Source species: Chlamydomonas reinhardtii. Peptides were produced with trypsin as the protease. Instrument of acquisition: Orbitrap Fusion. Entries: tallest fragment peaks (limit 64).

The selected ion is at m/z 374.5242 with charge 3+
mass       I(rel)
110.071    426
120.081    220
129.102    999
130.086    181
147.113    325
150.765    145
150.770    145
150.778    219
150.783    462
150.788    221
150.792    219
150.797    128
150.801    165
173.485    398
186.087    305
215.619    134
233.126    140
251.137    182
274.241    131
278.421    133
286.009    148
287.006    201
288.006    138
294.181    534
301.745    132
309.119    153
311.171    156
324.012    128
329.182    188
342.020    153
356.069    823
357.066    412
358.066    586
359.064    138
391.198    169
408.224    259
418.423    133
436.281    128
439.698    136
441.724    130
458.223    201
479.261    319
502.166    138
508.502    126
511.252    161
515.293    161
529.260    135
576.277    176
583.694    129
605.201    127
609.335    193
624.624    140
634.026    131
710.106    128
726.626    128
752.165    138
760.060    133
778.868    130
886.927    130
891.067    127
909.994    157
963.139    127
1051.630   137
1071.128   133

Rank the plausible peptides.
AKEEANANFK
Estimated probability: 0.99
Runners-up: -

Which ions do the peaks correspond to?
| m/z | ion |
|---|---|
| 147.113 | y1 |
| 294.181 | y2 |
| 408.224 | y3 |
| 479.261 | y4 |
| 329.182 | b3 |
| 458.223 | b4 |
| 529.260 | b5 |
| 129.102 | y1-H2O |
| 130.086 | y1-NH3 |
| 391.198 | y3-NH3 |
| 576.277 | y5-NH3 |
| 311.171 | b3-H2O |
| 511.252 | b5-H2O |
| 120.081 | F immonium |

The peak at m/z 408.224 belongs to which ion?
The ion observed at m/z 408.224 is y3. It represents the last 3 residues (NFK), charge 1+.

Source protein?
Serine/threonine-protein phosphatase 5 (CHLRE_07g326800v5, A8IHM8), residues 34 to 43.

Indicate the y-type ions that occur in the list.
y1, y2, y3 and y4.

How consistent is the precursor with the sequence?
Using the theoretical m/z of 374.5244, one obtains an error of -0.5 ppm.